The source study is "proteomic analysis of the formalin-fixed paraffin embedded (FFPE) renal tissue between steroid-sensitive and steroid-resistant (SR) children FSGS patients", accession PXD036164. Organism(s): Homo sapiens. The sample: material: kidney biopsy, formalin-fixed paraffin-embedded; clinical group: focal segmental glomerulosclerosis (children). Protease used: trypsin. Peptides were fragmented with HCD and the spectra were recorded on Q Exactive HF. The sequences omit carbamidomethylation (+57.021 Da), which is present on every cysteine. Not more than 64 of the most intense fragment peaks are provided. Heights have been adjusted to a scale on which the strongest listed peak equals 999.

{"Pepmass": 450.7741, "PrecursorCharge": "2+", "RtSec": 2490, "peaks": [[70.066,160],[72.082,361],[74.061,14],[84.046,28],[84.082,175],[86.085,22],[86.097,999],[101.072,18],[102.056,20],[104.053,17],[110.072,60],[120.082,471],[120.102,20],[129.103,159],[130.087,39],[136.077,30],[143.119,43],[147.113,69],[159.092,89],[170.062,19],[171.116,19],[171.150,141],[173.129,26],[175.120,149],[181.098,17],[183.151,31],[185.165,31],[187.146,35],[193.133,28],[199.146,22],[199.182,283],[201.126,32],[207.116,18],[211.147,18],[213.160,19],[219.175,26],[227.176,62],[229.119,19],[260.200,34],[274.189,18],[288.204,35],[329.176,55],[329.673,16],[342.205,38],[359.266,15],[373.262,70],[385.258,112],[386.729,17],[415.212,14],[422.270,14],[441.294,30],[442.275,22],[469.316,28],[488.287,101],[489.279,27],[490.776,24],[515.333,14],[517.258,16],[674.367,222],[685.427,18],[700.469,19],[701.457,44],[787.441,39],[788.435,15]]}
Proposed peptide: LLWDVVR
Assignment confidence: secure
Formula: C43H69N11O10
Explained intensity: 56%
Cleavages seen: 6 of 6
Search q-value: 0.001
Protein match: ATP-binding cassette sub-family C member 6 (ABCC6, O95255)
Position in protein: 1024-1030
Taxon: Homo sapiens
Peak labels: 175.120 [y1], 274.189 [y2], 373.262 [y3], 488.287 [y4], 674.367 [y5], 787.441 [y6], 227.176 [b2], 329.176 [y5-NH3(2+)], 199.182 [a2], 385.258 [a3], 171.150 [internal VV-CO], 199.146 [internal VV], 72.082 [immonium V], 86.097 [immonium L/I], 159.092 [immonium W]